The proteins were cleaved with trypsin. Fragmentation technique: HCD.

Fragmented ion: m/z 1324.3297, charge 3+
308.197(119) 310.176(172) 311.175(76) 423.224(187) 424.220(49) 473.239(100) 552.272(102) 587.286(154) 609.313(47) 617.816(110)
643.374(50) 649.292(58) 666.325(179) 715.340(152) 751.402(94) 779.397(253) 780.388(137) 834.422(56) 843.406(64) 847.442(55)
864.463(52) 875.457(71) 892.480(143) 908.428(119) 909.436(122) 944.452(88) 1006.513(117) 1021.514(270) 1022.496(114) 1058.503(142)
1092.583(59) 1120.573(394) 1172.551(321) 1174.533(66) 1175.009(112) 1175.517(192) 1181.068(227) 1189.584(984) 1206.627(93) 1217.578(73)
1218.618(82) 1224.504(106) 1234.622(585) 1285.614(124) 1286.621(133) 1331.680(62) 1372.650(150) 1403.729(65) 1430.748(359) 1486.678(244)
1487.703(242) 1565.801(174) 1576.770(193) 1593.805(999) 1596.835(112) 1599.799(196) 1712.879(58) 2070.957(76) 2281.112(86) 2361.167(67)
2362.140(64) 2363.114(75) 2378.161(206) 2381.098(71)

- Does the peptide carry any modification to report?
  No, none to report.

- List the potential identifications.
  ILNNDSNHLVNPVYPPLDENLLNSLNNTQQNYYK
Certainty: confident

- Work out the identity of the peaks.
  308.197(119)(internal-PPL) 310.176(172)(y2) 311.175(76)(internal-VNP) 423.224(187)(internal-PPLD) 424.220(49)(?) 473.239(100)(y3) 552.272(102)(b5-H2O) 587.286(154)(y4) 609.313(47)(?) 617.816(110)(b11++)
643.374(50)(?) 649.292(58)(?) 666.325(179)(?) 715.340(152)(y5) 751.402(94)(?) 779.397(253)(?) 780.388(137)(?) 834.422(56)(?) 843.406(64)(y6) 847.442(55)(?)
864.463(52)(?) 875.457(71)(?) 892.480(143)(?) 908.428(119)(b8) 909.436(122)(b8 13C) 944.452(88)(y7) 1006.513(117)(?) 1021.514(270)(b9) 1022.496(114)(?) 1058.503(142)(y8)
1092.583(59)(a10) 1120.573(394)(b10) 1172.551(321)(y9) 1174.533(66)(?) 1175.009(112)(?) 1175.517(192)(?) 1181.068(227)(y20-NH3++) 1189.584(984)(y20++) 1206.627(93)(a11) 1217.578(73)(b11-NH3)
1218.618(82)(?) 1224.504(106)(?) 1234.622(585)(b11) 1285.614(124)(y10) 1286.621(133)(y10 13C) 1331.680(62)(b12) 1372.650(150)(y11) 1403.729(65)(?) 1430.748(359)(b13) 1486.678(244)(y12)
1487.703(242)(?) 1565.801(174)(?) 1576.770(193)(b14-NH3) 1593.805(999)(b14) 1596.835(112)(?) 1599.799(196)(y13) 1712.879(58)(y14) 2070.957(76)(y17) 2281.112(86)(y19) 2361.167(67)(y20-NH3)
2362.140(64)(?) 2363.114(75)(?) 2378.161(206)(y20) 2381.098(71)(?)

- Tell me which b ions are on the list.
  b8, b9, b10, b11, b12, b13 and b14.

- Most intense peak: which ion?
  m/z 1593.805 is due to b14, that is, the first 14 residues (ILNNDSNHLVNPVY), charge 1+.

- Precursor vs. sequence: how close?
  The deviation from the calculated m/z of 1324.3238 is +4.4 ppm.

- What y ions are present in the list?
  y2, y3, y4, y5, y6, y7, y8, y9, y10, y11, y12, y13, y14, y17, y19 and y20.